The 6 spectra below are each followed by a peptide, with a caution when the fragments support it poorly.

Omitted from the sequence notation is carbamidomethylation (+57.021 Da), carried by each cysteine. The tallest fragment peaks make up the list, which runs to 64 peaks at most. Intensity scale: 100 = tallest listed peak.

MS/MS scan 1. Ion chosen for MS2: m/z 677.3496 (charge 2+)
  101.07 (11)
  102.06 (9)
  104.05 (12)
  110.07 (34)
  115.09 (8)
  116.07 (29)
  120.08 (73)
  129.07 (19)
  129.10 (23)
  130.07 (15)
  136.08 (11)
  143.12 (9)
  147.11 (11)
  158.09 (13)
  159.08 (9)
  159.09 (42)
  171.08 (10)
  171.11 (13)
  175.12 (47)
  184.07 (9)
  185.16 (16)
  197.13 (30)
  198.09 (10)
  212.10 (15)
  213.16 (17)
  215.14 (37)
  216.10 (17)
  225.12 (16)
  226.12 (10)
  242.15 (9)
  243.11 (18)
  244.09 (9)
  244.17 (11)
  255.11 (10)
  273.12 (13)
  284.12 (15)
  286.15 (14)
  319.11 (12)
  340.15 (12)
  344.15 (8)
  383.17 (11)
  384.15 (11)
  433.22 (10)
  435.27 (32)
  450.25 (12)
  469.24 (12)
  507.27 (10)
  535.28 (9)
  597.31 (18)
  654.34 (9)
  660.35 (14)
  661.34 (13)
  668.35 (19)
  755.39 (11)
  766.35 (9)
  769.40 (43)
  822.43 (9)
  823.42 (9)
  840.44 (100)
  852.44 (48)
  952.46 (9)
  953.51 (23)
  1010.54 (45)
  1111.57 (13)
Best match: AGNTGIATAFFNR(me) (weak)
Annotation:
  101.07 (11) a2
  102.06 (9) ?
  104.05 (12) ?
  110.07 (34) ?
  115.09 (8) ?
  116.07 (29) ?
  120.08 (73) imm. F
  129.07 (19) b2
  129.10 (23) ?
  130.07 (15) ?
  136.08 (11) ?
  143.12 (9) ?
  147.11 (11) ?
  158.09 (13) ?
  159.08 (9) ?
  159.09 (42) ?
  171.08 (10) ?
  171.11 (13) ?
  175.12 (47) ?
  184.07 (9) ?
  185.16 (16) ?
  197.13 (30) ?
  198.09 (10) ?
  212.10 (15) ?
  213.16 (17) ?
  215.14 (37) ?
  216.10 (17) ?
  225.12 (16) ?
  226.12 (10) ?
  242.15 (9) internal-GIA
  243.11 (18) b3
  244.09 (9) ?
  244.17 (11) ?
  255.11 (10) internal-GNT-H2O
  273.12 (13) internal-GNT
  284.12 (15) ?
  286.15 (14) y2-NH3
  319.11 (12) ?
  340.15 (12) ?
  344.15 (8) b4
  383.17 (11) b5-H2O
  384.15 (11) b5-NH3
  433.22 (10) y3-NH3
  435.27 (32) ?
  450.25 (12) y3
  469.24 (12) ?
  507.27 (10) ?
  535.28 (9) ?
  597.31 (18) y4
  654.34 (9) ?
  660.35 (14) ?
  661.34 (13) ?
  668.35 (19) y5
  755.39 (11) ?
  766.35 (9) ?
  769.40 (43) y6
  822.43 (9) y7-H2O
  823.42 (9) y7-NH3
  840.44 (100) y7
  852.44 (48) ?
  952.46 (9) ?
  953.51 (23) y8
  1010.54 (45) y9
  1111.57 (13) ?

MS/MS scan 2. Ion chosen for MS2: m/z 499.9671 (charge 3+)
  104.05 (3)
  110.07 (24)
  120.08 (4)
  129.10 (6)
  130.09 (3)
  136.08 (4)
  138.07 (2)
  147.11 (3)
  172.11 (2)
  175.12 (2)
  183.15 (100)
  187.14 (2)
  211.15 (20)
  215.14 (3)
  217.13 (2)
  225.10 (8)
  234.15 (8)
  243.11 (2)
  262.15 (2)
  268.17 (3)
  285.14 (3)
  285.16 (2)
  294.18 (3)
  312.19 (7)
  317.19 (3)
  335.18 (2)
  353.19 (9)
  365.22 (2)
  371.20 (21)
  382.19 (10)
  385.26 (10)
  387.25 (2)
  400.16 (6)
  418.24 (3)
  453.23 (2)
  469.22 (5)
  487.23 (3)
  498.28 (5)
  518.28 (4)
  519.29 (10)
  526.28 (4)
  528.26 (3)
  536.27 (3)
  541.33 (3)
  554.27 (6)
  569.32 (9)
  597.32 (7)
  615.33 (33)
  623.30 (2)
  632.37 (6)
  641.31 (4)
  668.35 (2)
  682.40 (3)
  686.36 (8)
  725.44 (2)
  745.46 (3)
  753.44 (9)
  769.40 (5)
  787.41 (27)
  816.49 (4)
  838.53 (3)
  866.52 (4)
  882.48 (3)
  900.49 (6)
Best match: RVNQAIALLTTGAR(me) (moderate)
Annotation:
  104.05 (3) ?
  110.07 (24) ?
  120.08 (4) b2-NH3++
  129.10 (6) ?
  130.09 (3) ?
  136.08 (4) ?
  138.07 (2) ?
  147.11 (3) ?
  172.11 (2) y1-NH3
  175.12 (2) ?
  183.15 (100) ?
  187.14 (2) ?
  211.15 (20) ?
  215.14 (3) ?
  217.13 (2) ?
  225.10 (8) ?
  234.15 (8) ?
  243.11 (2) ?
  262.15 (2) ?
  268.17 (3) ?
  285.14 (3) ?
  285.16 (2) b5++
  294.18 (3) ?
  312.19 (7) ?
  317.19 (3) y3
  335.18 (2) ?
  353.19 (9) b3-NH3
  365.22 (2) ?
  371.20 (21) ?
  382.19 (10) ?
  385.26 (10) ?
  387.25 (2) ?
  400.16 (6) ?
  418.24 (3) y4
  453.23 (2) ?
  469.22 (5) ?
  487.23 (3) ?
  498.28 (5) b4
  518.28 (4) ?
  519.29 (10) y5
  526.28 (4) ?
  528.26 (3) ?
  536.27 (3) ?
  541.33 (3) ?
  554.27 (6) ?
  569.32 (9) b5
  597.32 (7) ?
  615.33 (33) ?
  623.30 (2) ?
  632.37 (6) y6
  641.31 (4) ?
  668.35 (2) ?
  682.40 (3) b6
  686.36 (8) ?
  725.44 (2) a7
  745.46 (3) y7
  753.44 (9) b7
  769.40 (5) ?
  787.41 (27) ?
  816.49 (4) y8
  838.53 (3) a8
  866.52 (4) b8
  882.48 (3) ?
  900.49 (6) ?

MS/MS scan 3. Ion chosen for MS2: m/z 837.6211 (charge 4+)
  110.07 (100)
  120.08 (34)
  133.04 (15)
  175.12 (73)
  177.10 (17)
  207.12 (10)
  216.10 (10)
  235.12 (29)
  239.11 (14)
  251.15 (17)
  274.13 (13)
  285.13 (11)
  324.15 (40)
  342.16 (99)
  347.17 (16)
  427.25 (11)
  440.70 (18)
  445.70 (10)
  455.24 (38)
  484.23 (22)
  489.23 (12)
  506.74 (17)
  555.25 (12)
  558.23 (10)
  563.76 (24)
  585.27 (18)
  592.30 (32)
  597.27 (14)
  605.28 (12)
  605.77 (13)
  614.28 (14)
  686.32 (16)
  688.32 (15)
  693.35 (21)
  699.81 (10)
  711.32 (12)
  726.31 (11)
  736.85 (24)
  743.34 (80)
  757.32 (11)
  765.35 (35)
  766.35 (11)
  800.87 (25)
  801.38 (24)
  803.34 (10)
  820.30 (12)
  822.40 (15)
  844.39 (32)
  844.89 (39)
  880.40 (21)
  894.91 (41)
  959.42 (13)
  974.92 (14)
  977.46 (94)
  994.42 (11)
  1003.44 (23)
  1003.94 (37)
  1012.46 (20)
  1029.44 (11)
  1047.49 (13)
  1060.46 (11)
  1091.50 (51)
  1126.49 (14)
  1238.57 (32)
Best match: GFHIHTFGDNTNGCTSAGPHFNPHGTTHGDR at M+1 (very strong)
Annotation:
  110.07 (100) imm. H
  120.08 (34) imm. F
  133.04 (15) imm. C(cam)
  175.12 (73) y1
  177.10 (17) a2
  207.12 (10) internal-PH-CO
  216.10 (10) internal-NT
  235.12 (29) internal-PH
  239.11 (14) internal-HT
  251.15 (17) internal-HI
  274.13 (13) ?
  285.13 (11) internal-FH
  324.15 (40) b3-H2O
  342.16 (99) b3
  347.17 (16) y3
  427.25 (11) a4
  440.70 (18) y8++
  445.70 (10) ?
  455.24 (38) b4
  484.23 (22) y4
  489.23 (12) y9++
  506.74 (17) b9++
  555.25 (12) b10-NH3++
  558.23 (10) ?
  563.76 (24) b10++
  585.27 (18) y5
  592.30 (32) b5
  597.27 (14) ?
  605.28 (12) b11-H2O++
  605.77 (13) b11-NH3++
  614.28 (14) b11++
  686.32 (16) y6
  688.32 (15) y12++
  693.35 (21) b6
  699.81 (10) b13++
  711.32 (12) ?
  726.31 (11) y7-NH3
  736.85 (24) y13++
  743.34 (80) y7
  757.32 (11) ?
  765.35 (35) y14++
  766.35 (11) ?
  800.87 (25) y15++
  801.38 (24) ?
  803.34 (10) ?
  820.30 (12) ?
  822.40 (15) b7-H2O
  844.39 (32) y16++
  844.89 (39) y16++ 13C
  880.40 (21) y8
  894.91 (41) y17++
  959.42 (13) ?
  974.92 (14) y18++
  977.46 (94) y9
  994.42 (11) y19-H2O++
  1003.44 (23) y19++
  1003.94 (37) y19++ 13C
  1012.46 (20) b9
  1029.44 (11) ?
  1047.49 (13) ?
  1060.46 (11) y20++
  1091.50 (51) y10
  1126.49 (14) ?
  1238.57 (32) y11

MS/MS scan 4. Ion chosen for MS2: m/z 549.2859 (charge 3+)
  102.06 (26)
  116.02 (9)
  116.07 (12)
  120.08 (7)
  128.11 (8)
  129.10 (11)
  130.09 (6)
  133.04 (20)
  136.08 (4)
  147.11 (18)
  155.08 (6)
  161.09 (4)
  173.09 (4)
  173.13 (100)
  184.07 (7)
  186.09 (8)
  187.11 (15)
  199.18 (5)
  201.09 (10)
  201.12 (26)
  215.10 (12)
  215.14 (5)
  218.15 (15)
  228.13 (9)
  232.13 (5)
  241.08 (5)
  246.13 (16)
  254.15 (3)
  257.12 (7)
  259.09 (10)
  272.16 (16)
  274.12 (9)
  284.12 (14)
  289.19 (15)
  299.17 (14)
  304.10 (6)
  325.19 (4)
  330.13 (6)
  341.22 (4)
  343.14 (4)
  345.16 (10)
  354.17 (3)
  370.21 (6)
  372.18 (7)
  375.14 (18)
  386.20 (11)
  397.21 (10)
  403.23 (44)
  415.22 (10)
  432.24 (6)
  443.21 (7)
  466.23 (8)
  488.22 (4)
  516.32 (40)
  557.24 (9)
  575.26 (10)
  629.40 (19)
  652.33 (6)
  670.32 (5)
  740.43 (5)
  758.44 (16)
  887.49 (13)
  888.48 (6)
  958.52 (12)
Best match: SIAE(me)CLAEELINAAK (strong)
Annotation:
  102.06 (26) imm. E
  116.02 (9) ?
  116.07 (12) ?
  120.08 (7) ?
  128.11 (8) ?
  129.10 (11) y1-H2O
  130.09 (6) y1-NH3
  133.04 (20) imm. C(cam)
  136.08 (4) ?
  147.11 (18) y1
  155.08 (6) ?
  161.09 (4) ?
  173.09 (4) internal-AE-CO
  173.13 (100) a2
  184.07 (7) ?
  186.09 (8) internal-NA
  187.11 (15) internal-AE(me)-CO
  199.18 (5) ?
  201.09 (10) internal-AE
  201.12 (26) b2
  215.10 (12) internal-AE(me)
  215.14 (5) ?
  218.15 (15) y2
  228.13 (9) internal-IN
  232.13 (5) ?
  241.08 (5) internal-EE-H2O
  246.13 (16) internal-CL-CO
  254.15 (3) b3-H2O
  257.12 (7) internal-NAA
  259.09 (10) internal-EE
  272.16 (16) b3
  274.12 (9) internal-CL
  284.12 (14) ?
  289.19 (15) y3
  299.17 (14) internal-INA
  304.10 (6) internal-E(me)C
  325.19 (4) ?
  330.13 (6) internal-AEE
  341.22 (4) internal-LIN
  343.14 (4) ?
  345.16 (10) internal-CLA
  354.17 (3) internal-EEL-H2O
  370.21 (6) internal-INAA
  372.18 (7) internal-EEL
  375.14 (18) internal-AE(me)C
  386.20 (11) y4-NH3
  397.21 (10) b4-H2O
  403.23 (44) y4
  415.22 (10) b4
  432.24 (6) ?
  443.21 (7) ?
  466.23 (8) ?
  488.22 (4) internal-IAE(me)C
  516.32 (40) y5
  557.24 (9) b5-H2O
  575.26 (10) b5
  629.40 (19) y6
  652.33 (6) ?
  670.32 (5) b6-H2O
  740.43 (5) y7-H2O
  758.44 (16) y7
  887.49 (13) y8
  888.48 (6) ?
  958.52 (12) y9

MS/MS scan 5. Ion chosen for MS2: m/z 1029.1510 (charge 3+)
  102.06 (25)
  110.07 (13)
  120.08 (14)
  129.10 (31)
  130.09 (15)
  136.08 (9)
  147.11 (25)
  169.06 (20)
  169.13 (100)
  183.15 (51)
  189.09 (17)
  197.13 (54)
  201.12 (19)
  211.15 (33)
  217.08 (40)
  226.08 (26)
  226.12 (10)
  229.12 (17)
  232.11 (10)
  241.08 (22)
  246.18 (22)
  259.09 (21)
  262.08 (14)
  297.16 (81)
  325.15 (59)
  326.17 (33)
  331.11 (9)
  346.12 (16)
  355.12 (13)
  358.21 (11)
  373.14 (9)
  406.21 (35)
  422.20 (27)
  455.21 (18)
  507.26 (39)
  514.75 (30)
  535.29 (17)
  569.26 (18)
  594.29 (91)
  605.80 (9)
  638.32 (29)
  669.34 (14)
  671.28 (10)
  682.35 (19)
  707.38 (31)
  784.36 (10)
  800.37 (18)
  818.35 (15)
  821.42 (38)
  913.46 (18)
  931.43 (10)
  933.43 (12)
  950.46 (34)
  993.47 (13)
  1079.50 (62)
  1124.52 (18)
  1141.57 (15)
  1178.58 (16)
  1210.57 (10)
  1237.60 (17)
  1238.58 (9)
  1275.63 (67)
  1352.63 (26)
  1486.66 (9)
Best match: AN(-nh3)GVPLFSSHMIDLSEEPVEENISTCVK (moderate)
Annotation:
  102.06 (25) imm. E
  110.07 (13) imm. H
  120.08 (14) imm. F
  129.10 (31) y1-H2O
  130.09 (15) y1-NH3
  136.08 (9) ?
  147.11 (25) y1
  169.06 (20) b2
  169.13 (100) internal-VP-CO
  183.15 (51) internal-PL-CO
  189.09 (17) internal-ST
  197.13 (54) internal-VP
  201.12 (19) internal-LS
  211.15 (33) internal-PL
  217.08 (40) internal-SE
  226.08 (26) b3
  226.12 (10) ?
  229.12 (17) internal-ID
  232.11 (10) ?
  241.08 (22) internal-EE-H2O
  246.18 (22) y2
  259.09 (21) internal-EE
  262.08 (14) internal-TC
  297.16 (81) a4
  325.15 (59) b4
  326.17 (33) internal-EPV
  331.11 (9) ?
  346.12 (16) internal-SEE
  355.12 (13) internal-EEN-H2O
  358.21 (11) internal-PLF
  373.14 (9) internal-EEN
  406.21 (35) y3
  422.20 (27) b5
  455.21 (18) internal-EEPV
  507.26 (39) y4
  514.75 (30) ?
  535.29 (17) b6
  569.26 (18) internal-PVEEN
  594.29 (91) y5
  605.80 (9) ?
  638.32 (29) y11++
  669.34 (14) internal-PLFSSH
  671.28 (10) ?
  682.35 (19) ?
  707.38 (31) y6
  784.36 (10) ?
  800.37 (18) ?
  818.35 (15) ?
  821.42 (38) y7
  913.46 (18) ?
  931.43 (10) ?
  933.43 (12) y8-NH3
  950.46 (34) y8
  993.47 (13) b10
  1079.50 (62) y9
  1124.52 (18) b11
  1141.57 (15) ?
  1178.58 (16) y10
  1210.57 (10) ?
  1237.60 (17) b12
  1238.58 (9) ?
  1275.63 (67) y11
  1352.63 (26) b13
  1486.66 (9) ?

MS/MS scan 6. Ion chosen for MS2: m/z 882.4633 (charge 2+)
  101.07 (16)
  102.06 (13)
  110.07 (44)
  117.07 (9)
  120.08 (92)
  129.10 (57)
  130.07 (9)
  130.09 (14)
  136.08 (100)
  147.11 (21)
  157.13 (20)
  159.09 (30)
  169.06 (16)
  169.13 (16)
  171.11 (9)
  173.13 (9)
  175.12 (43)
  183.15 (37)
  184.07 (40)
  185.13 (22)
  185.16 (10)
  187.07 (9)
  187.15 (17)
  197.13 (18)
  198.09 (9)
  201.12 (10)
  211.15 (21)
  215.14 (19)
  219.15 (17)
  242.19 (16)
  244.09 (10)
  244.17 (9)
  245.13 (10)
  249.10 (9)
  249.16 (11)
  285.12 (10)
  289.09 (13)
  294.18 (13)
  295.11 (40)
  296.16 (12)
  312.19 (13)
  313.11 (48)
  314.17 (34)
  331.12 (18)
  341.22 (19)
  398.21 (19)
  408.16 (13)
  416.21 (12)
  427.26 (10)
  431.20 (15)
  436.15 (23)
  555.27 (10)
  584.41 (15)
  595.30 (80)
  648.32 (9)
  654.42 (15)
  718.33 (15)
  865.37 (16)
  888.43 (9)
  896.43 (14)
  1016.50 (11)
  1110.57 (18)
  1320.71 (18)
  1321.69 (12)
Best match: EGGSIPITLTFE(me)EATGK (weak); EGGSIPITLTFEE(me)ATGK (weak)
Annotation for the first candidate:
  101.07 (16) ?
  102.06 (13) a1
  110.07 (44) ?
  117.07 (9) ?
  120.08 (92) imm. F
  129.10 (57) y1-H2O
  130.07 (9) ?
  130.09 (14) y1-NH3
  136.08 (100) ?
  147.11 (21) y1
  157.13 (20) ?
  159.09 (30) ?
  169.06 (16) b2-H2O
  169.13 (16) ?
  171.11 (9) ?
  173.13 (9) ?
  175.12 (43) ?
  183.15 (37) ?
  184.07 (40) ?
  185.13 (22) ?
  185.16 (10) ?
  187.07 (9) b2
  187.15 (17) ?
  197.13 (18) ?
  198.09 (9) ?
  201.12 (10) ?
  211.15 (21) ?
  215.14 (19) ?
  219.15 (17) ?
  242.19 (16) ?
  244.09 (10) b3
  244.17 (9) ?
  245.13 (10) ?
  249.10 (9) ?
  249.16 (11) ?
  285.12 (10) ?
  289.09 (13) ?
  294.18 (13) internal-PIT-H2O
  295.11 (40) ?
  296.16 (12) ?
  312.19 (13) internal-PIT
  313.11 (48) b4-H2O
  314.17 (34) ?
  331.12 (18) b4
  341.22 (19) ?
  398.21 (19) ?
  408.16 (13) ?
  416.21 (12) ?
  427.26 (10) ?
  431.20 (15) ?
  436.15 (23) ?
  555.27 (10) ?
  584.41 (15) ?
  595.30 (80) ?
  648.32 (9) y6
  654.42 (15) ?
  718.33 (15) ?
  865.37 (16) ?
  888.43 (9) ?
  896.43 (14) y8
  1016.50 (11) ?
  1110.57 (18) y10
  1320.71 (18) y12
  1321.69 (12) ?

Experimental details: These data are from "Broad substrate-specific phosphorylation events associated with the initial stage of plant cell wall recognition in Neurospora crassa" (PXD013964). Derived from Neurospora crassa. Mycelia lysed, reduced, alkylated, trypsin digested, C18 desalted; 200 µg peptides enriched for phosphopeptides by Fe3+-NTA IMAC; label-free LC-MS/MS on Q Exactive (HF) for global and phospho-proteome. Sample details: strain: FGSC 2489; genotype: wild type; medium: Vogel's salts, pre-grown on 2% sucrose; treatment: cellobiose; dose: 0.5%; time: 2 minute. The proteins were cleaved with trypsin.